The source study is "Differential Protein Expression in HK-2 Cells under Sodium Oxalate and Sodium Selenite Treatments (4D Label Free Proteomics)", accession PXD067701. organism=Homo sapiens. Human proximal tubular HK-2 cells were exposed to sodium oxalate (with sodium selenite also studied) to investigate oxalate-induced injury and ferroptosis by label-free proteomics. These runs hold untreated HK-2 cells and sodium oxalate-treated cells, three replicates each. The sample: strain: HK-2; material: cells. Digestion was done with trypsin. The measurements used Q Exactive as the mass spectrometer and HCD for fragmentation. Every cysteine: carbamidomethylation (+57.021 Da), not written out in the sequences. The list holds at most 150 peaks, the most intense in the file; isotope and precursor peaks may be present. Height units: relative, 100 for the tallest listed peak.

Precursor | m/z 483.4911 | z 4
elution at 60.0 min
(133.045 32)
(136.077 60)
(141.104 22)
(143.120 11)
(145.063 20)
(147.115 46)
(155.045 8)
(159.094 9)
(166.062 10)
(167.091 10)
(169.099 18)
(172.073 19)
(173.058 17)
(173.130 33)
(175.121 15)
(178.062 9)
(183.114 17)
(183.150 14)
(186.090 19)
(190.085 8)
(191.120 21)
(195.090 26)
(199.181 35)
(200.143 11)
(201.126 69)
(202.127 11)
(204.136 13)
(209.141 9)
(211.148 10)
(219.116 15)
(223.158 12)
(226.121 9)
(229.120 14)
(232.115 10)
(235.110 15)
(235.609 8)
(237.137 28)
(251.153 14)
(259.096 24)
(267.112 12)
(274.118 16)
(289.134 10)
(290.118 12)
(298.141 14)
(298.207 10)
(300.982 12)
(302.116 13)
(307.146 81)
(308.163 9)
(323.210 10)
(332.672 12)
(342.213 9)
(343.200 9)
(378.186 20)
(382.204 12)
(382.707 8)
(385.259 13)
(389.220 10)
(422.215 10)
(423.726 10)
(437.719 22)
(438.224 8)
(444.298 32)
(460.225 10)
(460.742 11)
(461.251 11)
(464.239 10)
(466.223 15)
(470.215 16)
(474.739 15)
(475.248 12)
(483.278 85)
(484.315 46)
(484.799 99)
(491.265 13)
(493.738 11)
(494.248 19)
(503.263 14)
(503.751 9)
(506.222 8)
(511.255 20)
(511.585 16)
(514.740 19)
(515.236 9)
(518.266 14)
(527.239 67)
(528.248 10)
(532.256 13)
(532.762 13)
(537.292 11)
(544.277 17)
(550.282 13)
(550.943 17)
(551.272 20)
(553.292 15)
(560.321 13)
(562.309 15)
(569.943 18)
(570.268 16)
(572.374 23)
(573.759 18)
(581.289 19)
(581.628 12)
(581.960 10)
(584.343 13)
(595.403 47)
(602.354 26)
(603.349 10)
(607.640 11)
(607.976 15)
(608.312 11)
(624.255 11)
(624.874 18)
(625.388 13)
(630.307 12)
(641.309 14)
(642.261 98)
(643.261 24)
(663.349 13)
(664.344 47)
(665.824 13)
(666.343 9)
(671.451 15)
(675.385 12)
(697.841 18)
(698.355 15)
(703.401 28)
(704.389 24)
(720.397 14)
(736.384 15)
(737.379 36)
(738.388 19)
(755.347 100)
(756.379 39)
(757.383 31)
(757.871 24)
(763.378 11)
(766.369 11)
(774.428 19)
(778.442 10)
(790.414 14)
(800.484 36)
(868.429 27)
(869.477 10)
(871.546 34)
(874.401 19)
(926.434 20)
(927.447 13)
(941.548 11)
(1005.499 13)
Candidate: DGQVHLFEHILN(+0.98)GYCK (secure)
Precursor mass error: +16.0 ppm
Matched intensity: 27%
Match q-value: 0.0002
From protein: WD repeat-containing protein 43 (WDR43, Q15061)
Species: Homo sapiens
Measured neutral mass: 1929.935 Da
Fragment assignments:
m/z 133.045: immonium C(cam)
m/z 136.077: immonium Y
m/z 145.063: a2
m/z 147.115: y1
m/z 155.045: b2-H2O
m/z 173.058: b2
m/z 289.134: y2-H2O
m/z 290.118: y2-NH3
m/z 307.146: y2
m/z 422.215: int GQVH
m/z 470.215: y3
m/z 511.255: y12^3
m/z 511.585: y12^3 iso1
m/z 527.239: y4
m/z 532.256: b9^2
m/z 532.762: b9^2 iso1
m/z 544.277: y13^3
m/z 641.309: y10^2
m/z 642.261: y5
m/z 643.261: y5 iso1
m/z 697.841: y11^2
m/z 755.347: y6
m/z 757.871: y12-NH3^2
m/z 766.369: y12^2
m/z 868.429: y7
m/z 926.434: b8
m/z 1005.499: y8